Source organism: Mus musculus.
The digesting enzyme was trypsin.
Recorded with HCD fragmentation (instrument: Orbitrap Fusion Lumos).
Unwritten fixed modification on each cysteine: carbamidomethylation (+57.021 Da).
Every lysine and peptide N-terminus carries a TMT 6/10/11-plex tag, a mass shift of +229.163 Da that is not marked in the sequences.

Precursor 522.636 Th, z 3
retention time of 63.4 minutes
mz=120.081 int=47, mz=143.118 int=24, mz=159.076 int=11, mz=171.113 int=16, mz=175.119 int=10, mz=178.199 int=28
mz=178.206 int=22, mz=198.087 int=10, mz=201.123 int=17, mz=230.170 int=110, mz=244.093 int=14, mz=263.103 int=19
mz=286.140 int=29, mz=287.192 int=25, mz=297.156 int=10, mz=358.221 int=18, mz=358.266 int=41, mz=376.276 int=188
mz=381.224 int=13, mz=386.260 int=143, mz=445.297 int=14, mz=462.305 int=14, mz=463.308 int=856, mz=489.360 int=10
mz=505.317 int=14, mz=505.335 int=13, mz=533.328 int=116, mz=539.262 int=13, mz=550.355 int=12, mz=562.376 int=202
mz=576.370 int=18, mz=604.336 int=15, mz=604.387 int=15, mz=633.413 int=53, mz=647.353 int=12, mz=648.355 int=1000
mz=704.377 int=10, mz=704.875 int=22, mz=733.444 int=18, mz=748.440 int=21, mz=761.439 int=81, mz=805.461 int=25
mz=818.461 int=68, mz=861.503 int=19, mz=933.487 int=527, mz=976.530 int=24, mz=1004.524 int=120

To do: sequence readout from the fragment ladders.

The precursor at m/z 522.636, charge 3+, has a neutral mass of 1564.886 Da.

Beginning at water plus a proton (19.018), read the y ions from the C-terminus:
y1 376.276: +357.258 = K(+229.16)
y2 463.308: +87.032 = S
y3 562.376: +99.068 = V
y4 633.413: +71.037 = A
y5 748.440: +115.027 = D
y6 805.461: +57.021 = G
Delta mass, final y ion to intact peptide (MH+): 760.43 = an unread stretch

Reading the b ions from the N-terminus, with a proton (1.007) as the start:
b1 287.192: +286.185 = G with the terminal +229.16
b2 386.260: +99.068 = V
b3 533.328: +147.068 = F
b4 648.355: +115.027 = D
b5 761.439: +113.084 = L/I
b6 818.461: +57.022 = G
b7 933.487: +115.026 = D
b8 1004.524: +71.037 = A
From the end of the b ladder to the whole peptide (MH+, less water): 543.36 = an unread stretch

Peptide: GVFDLGDAVSK | calculated mass: 1564.887 Da. The steps do not tell L from I, so the letters chosen there are not shown by the ladders.

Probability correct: 99%
Fragment assignments: 120.081 [immonium F] | 143.118 [internal LG-CO] | 171.113 [internal LG] | 230.170 [cleaved tag] | 244.093 [internal GDA] | 263.103 [internal FD] | 286.140 [internal DLG] | 287.192 [b(1)] | 358.266 [a(2)] | 376.276 [y(1)] | 386.260 [b(2)] | 445.297 [y(2)-H2O] | 463.308 [y(2)] | 505.335 [a(3)] | 533.328 [b(3)] | 562.376 [y(3)] | 633.413 [y(4)] | 648.355 [b(4)] | 733.444 [a(5)] | 748.440 [y(5)] | 761.439 [b(5)] | 805.461 [y(6)] | 818.461 [b(6)] | 933.487 [b(7)] | 976.530 [a(8)] | 1004.524 [b(8)]